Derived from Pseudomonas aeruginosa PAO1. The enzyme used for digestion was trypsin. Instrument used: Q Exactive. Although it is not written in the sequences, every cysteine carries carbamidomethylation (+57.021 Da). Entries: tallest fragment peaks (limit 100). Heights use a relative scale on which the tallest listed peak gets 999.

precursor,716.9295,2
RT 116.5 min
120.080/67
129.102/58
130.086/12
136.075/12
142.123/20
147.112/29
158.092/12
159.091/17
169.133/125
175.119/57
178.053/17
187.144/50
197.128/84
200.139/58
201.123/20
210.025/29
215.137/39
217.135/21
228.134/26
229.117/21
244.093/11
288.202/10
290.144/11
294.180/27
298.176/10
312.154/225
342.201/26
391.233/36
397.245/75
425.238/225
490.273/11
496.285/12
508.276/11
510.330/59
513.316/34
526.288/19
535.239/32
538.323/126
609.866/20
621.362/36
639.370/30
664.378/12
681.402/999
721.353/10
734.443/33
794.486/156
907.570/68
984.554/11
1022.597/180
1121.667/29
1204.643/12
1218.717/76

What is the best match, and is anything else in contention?
  LTPVDLLPAPQLR (confidence 0.99)

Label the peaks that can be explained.
175.12 = y1, 288.20 = y2, 513.32 = y4, 681.40 = y6, 794.49 = y7, 907.57 = y8, 1022.60 = y9, 1121.67 = y10, 1218.72 = y11, 609.87 = y11++, 215.14 = b2, 526.29 = b5, 639.37 = b6, 158.09 = y1-NH3, 496.29 = y4-NH3, 664.38 = y6-NH3, 197.13 = b2-H2O, 294.18 = b3-H2O, 508.28 = b5-H2O, 621.36 = b6-H2O, 734.44 = b7-H2O, 187.14 = a2, 201.12 = internal-DL-CO, 229.12 = internal-DL, 298.18 = internal-TPV, 312.15 = internal-PVD, 342.20 = internal-DLL, 425.24 = internal-PVDL, 538.32 = internal-PVDLL